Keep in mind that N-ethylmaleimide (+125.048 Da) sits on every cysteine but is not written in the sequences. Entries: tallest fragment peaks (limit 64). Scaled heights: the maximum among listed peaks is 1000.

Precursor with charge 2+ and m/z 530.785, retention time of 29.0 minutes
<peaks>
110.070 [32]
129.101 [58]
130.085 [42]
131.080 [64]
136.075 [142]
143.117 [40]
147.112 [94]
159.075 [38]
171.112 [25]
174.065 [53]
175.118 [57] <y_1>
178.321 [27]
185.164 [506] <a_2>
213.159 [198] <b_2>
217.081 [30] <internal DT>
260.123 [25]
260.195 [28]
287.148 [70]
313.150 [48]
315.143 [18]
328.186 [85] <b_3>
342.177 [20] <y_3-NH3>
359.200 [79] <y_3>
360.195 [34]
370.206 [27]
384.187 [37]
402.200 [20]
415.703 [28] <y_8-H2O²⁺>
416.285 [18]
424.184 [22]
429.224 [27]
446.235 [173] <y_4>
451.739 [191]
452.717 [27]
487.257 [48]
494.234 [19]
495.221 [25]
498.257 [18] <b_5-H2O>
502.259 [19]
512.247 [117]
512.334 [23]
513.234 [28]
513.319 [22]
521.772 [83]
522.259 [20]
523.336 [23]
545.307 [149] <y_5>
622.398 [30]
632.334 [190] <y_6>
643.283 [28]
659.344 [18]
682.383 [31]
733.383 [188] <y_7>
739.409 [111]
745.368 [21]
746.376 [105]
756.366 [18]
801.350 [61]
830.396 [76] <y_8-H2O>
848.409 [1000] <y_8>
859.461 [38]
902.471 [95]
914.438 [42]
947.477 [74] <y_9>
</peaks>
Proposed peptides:
1. LVDTSVSPSR	99%
PTMs: none
Theoretical neutral mass: 1059.5560 Da
Matched intensity: 56%
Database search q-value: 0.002

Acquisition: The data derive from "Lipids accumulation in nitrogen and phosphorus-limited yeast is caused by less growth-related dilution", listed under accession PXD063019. The study covers Yarrowia lipolytica and Rhodotorula toruloides. Conditions of this sample: strain: IFO0880; material: cells; method: label-free data-dependent acquisition, Orbitrap Fusion Lumos. The peptides come from proteins digested with trypsin. Note that fragmentation was by HCD.